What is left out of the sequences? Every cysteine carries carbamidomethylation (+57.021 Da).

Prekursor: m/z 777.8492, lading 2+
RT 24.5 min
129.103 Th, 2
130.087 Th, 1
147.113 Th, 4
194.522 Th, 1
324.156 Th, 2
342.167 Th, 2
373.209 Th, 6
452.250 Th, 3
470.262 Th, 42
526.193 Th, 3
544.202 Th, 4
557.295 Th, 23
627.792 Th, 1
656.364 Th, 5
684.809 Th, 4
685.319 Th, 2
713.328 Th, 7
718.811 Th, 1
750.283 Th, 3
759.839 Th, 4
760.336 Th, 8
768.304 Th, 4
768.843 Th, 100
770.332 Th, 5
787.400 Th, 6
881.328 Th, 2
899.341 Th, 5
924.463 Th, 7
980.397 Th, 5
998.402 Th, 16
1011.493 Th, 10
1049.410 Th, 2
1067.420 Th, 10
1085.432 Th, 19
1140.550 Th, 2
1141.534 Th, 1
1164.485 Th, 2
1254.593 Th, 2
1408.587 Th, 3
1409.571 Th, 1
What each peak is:
| m/z | ion |
|---|---|
| 768.843 | precursor-H2O 2+ |
| 470.262 | y4 |
| 557.295 | y5 |
| 1085.432 | b10 |
| 998.402 | b9 |
| 1011.493 | y9 |
| 1067.420 | b10-H2O |
| 924.463 | y8 |
| 713.328 | y13 2+ |
| 373.209 | y3 |
| 787.400 | y7 |
| 899.341 | b8 |
| 656.364 | y6 |
| 980.397 | b9-H2O |
| 684.809 | y12 2+ |
| 544.202 | b5 |
| 147.113 | y1 |
| 526.193 | b5-H2O |
| 452.250 | y4-H2O |
| 1408.587 | b13 |
| 750.283 | b7-H2O |
| 1140.550 | y10 |
| 129.103 | y1-H2O |
| 324.156 | int(PPE) |
| 881.328 | b8-H2O |
| 1254.593 | y11 |
| 1164.485 | b11-H2O |
| 130.087 | y1-NH3 |
| 627.792 | y11 2+ |
Matches:
#1 EGNNESHMVSPPEK	99%
Modifications: none
Formula: C63H99N19O25S
Calculated mass: 1553.6780 Da
Error: +3.7 ppm
Bonds covered: 12 of 13
Protein match: Coiled-coil domain-containing protein 40 (CCDC40, Q4G0X9)
Protein positions: 24-37
Taxon: Homo sapiens
Observed mass: 1553.684 Da

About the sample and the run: The sample was sourced from Homo sapiens. Cleaved with trypsin. Ions fragmented via HCD.